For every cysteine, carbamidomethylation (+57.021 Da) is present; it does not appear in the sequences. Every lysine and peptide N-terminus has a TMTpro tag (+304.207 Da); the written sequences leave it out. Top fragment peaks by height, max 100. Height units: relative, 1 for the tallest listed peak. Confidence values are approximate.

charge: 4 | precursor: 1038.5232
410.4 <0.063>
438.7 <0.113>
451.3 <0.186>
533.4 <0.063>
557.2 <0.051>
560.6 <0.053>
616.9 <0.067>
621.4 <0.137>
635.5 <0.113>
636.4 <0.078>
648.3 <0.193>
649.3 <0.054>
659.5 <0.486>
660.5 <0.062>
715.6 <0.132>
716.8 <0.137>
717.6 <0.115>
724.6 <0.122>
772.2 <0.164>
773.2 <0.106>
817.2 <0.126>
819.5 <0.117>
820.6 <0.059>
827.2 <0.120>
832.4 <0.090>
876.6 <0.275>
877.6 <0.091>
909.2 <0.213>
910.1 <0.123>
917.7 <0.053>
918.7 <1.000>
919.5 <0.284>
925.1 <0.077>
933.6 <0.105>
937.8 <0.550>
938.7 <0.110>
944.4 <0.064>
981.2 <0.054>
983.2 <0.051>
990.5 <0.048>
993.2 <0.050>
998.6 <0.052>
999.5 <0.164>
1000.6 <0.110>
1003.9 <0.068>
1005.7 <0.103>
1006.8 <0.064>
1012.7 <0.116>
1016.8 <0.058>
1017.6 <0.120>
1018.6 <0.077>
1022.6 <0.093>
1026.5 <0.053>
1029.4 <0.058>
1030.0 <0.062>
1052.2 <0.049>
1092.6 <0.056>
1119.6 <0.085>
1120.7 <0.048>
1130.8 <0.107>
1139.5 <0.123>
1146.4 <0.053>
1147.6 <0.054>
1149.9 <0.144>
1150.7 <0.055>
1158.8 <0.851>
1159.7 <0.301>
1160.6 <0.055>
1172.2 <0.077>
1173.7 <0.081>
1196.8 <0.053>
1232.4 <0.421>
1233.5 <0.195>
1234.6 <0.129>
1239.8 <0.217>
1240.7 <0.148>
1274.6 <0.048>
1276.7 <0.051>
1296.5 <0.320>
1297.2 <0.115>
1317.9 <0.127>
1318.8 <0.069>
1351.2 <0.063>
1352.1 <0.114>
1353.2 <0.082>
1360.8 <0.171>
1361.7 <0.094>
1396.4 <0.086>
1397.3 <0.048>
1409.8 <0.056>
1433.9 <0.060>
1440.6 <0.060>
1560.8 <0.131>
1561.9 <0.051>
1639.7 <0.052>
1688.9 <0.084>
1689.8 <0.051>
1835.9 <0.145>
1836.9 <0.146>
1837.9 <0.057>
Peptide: EVDPSTGELQSLQM(+15.99)PESEGPSSLDPSQEGPTGLK 0.99
Modifications: oxidation on M14
Calculated monoisotopic mass: 4150.0397 Da
Precursor mass error: +5.8 ppm
Share of listed intensity explained: 53%
Bonds covered: 19 of 33
Observed mass: 4150.064 Da
Peaks accounted for: y5++ = 410.4 | y6++ = 438.7 | y1 = 451.3 | b2 = 533.4 | y3 = 621.4 | b3 = 648.3 | b3 isotope = 649.3 | y10++ = 659.5 | y11++ = 716.8 | y13++ = 817.2 | y5 = 819.5 | y5 isotope = 820.6 | b5 = 832.4 | y6 = 876.6 | y6 isotope = 877.6 | y15++ = 909.2 | b14++ = 918.7 | b6 = 933.6 | y16++ = 937.8 | b7 = 990.5 | b8 = 1119.6 | b8 isotope = 1120.7 | b18++ = 1139.5 | y20++ = 1158.8 | y21++ = 1232.4 | y22++ = 1296.5 | y10 = 1317.9 | y10 isotope = 1318.8 | b23-H2O++ = 1351.2 | y24++ = 1396.4 | b12 = 1560.8 | b12 isotope = 1561.9 | b13 = 1688.9 | b13 isotope = 1689.8 | b14 = 1835.9 | b14 isotope = 1836.9

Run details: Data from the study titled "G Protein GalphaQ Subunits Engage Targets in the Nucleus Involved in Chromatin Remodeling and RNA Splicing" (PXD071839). Species sampled: Homo sapiens. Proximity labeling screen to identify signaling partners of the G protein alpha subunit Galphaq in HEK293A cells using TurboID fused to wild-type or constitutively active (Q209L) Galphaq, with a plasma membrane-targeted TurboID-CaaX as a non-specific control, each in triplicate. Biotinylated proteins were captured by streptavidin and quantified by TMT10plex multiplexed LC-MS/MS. The protease used was trypsin. Acquisition details: instrument Orbitrap Fusion, fragmentation CID. Fragment tolerance: 0.5 m/z.